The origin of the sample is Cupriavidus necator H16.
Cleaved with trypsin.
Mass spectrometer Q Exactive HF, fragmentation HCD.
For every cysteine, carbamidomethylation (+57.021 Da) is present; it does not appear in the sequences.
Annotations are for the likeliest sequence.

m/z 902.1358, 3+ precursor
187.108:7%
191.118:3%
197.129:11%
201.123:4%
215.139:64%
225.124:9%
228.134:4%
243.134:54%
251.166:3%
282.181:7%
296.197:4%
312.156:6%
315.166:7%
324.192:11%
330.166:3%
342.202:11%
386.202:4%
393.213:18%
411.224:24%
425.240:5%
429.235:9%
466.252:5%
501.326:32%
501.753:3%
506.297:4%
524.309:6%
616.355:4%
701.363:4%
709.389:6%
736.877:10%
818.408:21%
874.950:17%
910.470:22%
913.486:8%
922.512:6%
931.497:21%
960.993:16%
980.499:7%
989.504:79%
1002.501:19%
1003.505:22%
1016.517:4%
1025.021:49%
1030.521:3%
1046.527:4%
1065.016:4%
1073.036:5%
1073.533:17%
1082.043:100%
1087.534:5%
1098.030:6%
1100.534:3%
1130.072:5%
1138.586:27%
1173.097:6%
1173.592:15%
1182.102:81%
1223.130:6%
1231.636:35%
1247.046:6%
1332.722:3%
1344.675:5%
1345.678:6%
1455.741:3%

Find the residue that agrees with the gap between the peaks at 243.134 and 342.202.
With a residue mass of 99.068, valine (V) matches the gap of 99.068.

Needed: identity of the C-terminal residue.
Arginine (R)

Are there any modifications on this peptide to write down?
Negative.

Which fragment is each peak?
501.326 y4; 251.166 y4^2; 616.355 y5 +D; 931.497 y8 +SVE; 466.252 y8^2; 1046.527 y9 +D; 701.363 y13^2; 736.877 y14^2 +A; 818.408 y15^2 +Y; 874.950 y16^2 +L; 910.470 y17^2 +A; 960.993 y18^2 +T; 989.504 y19^2 +G; 1025.021 y20^2 +A; 1082.043 y21^2 +N; 1138.586 y22^2 +L; 1182.102 y23^2 +S; 1231.636 y24^2 +V; 243.134 b2 +EI; 342.202 b3 +V; 429.235 b4 +S; 913.486 y8-H2O; 1100.534 y10-NH3; 980.499 y19-H2O^2; 1016.517 y20-NH3^2; 1073.036 y21-H2O^2; 1073.533 y21-NH3^2; 1130.072 y22-NH3^2; 1173.097 y23-H2O^2; 1173.592 y23-NH3^2; 1223.130 y24-NH3^2; 225.124 b2-H2O; 324.192 b3-H2O; 411.224 b4-H2O; 524.309 b5-H2O; 709.389 b7-H2O; 215.139 a2; 187.108 internal VS; 201.123 internal SL; 228.134 internal LN; 315.166 internal SLN; 386.202 internal SLNA

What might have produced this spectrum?
EIVSLNAGTALYAANVADSVEDGIRR, probability 99%

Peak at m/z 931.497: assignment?
The peak at m/z 931.497 comes from y8, that is, the last 8 residues (SVEDGIRR), charge 1+.